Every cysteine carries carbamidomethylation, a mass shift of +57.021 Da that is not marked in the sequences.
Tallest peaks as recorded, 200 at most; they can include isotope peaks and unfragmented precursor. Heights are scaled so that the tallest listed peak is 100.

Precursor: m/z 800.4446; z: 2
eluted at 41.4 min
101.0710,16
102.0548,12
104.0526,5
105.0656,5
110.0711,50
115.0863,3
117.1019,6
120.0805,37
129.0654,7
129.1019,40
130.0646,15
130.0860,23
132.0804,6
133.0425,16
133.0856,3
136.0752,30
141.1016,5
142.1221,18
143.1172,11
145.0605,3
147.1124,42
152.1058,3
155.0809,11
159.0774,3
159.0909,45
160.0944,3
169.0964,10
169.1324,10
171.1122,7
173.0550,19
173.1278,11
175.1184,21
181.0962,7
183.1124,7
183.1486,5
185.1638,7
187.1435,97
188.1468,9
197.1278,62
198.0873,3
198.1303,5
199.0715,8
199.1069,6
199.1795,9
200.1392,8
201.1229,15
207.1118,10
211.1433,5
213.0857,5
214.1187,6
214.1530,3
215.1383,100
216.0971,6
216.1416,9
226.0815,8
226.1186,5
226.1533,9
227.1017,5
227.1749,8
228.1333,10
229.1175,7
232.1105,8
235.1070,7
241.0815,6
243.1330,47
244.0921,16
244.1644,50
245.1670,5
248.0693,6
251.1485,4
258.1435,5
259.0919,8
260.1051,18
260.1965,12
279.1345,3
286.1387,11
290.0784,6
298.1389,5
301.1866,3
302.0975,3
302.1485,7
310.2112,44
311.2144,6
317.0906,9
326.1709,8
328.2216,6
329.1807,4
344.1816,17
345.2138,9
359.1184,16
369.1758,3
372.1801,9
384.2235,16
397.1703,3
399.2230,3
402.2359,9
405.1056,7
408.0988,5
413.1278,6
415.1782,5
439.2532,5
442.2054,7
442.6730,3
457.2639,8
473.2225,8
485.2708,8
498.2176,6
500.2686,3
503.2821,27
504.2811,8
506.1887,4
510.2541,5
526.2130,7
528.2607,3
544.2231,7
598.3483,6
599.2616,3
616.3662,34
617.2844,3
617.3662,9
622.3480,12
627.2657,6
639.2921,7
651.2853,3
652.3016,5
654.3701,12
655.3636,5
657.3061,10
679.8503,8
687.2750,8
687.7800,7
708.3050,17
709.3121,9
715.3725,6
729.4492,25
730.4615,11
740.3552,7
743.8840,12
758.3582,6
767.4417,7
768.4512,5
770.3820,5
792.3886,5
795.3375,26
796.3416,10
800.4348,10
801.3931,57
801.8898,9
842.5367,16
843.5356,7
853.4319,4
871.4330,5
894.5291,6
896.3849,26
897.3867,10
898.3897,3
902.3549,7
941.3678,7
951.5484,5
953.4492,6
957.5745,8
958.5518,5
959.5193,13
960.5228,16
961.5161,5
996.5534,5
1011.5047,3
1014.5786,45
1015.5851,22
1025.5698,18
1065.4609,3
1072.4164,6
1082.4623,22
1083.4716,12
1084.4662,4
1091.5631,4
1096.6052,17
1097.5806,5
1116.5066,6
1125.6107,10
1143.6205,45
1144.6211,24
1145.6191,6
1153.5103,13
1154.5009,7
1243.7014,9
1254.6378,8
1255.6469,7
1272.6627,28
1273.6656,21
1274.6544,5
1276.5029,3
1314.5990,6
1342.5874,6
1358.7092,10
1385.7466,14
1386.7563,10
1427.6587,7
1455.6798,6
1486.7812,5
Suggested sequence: ITLEEGDIILTGTPK [99%]
Modifications: none | Formula: C71H122N16O25 | Calculated monoisotopic mass: 1598.8767 Da | Precursor mass error: -1.3 ppm | Share of listed intensity explained: 48% | Protein match: Oxaloacetate tautomerase FAHD1, mitochondrial (FAHD1, Q6P587) | Position in protein: 177-191 | Neutral mass: 1598.875 Da | Order taken from the database: G6-D7
Peak annotations: 215.1383 b2, 187.1435 a2, 197.1278 b2-H2O, 244.1644 y2, 243.1330 internal LE, 1014.5786 y10, 1143.6205 y11, 310.2112 b3-H2O, 147.1124 y1, 129.1019 y1-H2O, 616.3662 y6, 1272.6627 y12, 503.2821 y5, 729.4492 y7, 1144.6211 y11+i, 130.0860 y1-NH3, 1015.5851 y10+i, 1273.6656 y12+i, 173.0550 internal GD, 344.1816 internal TLE, 842.5367 y8, 384.2235 y4-H2O, 201.1229 internal DI-CO, 1385.7466 y13, 102.0548 imm(E), 286.1387 internal GDI, 1386.7563 y13+i, 1125.6107 y11-H2O, 199.1795 internal II-CO, 402.2359 y4, 617.3662 y6+i, 226.1533 y2-H2O, 188.1468 a2+i, 216.1416 b2+i, 345.2138 y3, 485.2708 y5-H2O, 326.1709 internal TLE-H2O, 259.0919 internal EE, 457.2639 b4, 504.2811 y5+i, 227.1749 internal II, 473.2225 internal TLEE, 181.0962 internal TP-H2O, 229.1175 internal DI, 171.1122 internal TP-CO, 843.5356 y8+i, 758.3582 b7, 1145.6191 y11+2i, 598.3483 y6-H2O, 328.2216 b3, 241.0815 internal EE-H2O, 199.1069 internal TP, 311.2144 b3-H2O+i, 245.1670 y2+i, 198.1303 b2-H2O+i, 1486.7812 y14, 871.4330 b8, 439.2532 b4-H2O, 415.1782 internal EGDI, 853.4319 b8-H2O, 159.0774 internal TG, 302.0975 internal EGD, 145.0605 internal GD-CO, 399.2230 internal GDII

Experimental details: Material from Homo sapiens was analysed. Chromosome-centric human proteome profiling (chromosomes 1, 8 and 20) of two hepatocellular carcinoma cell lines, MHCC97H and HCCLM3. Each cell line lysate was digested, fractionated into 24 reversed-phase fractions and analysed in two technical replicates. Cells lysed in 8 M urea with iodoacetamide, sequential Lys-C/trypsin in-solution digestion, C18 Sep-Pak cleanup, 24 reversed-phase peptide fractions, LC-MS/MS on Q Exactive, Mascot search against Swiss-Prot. MS/MS fragmentation: HCD.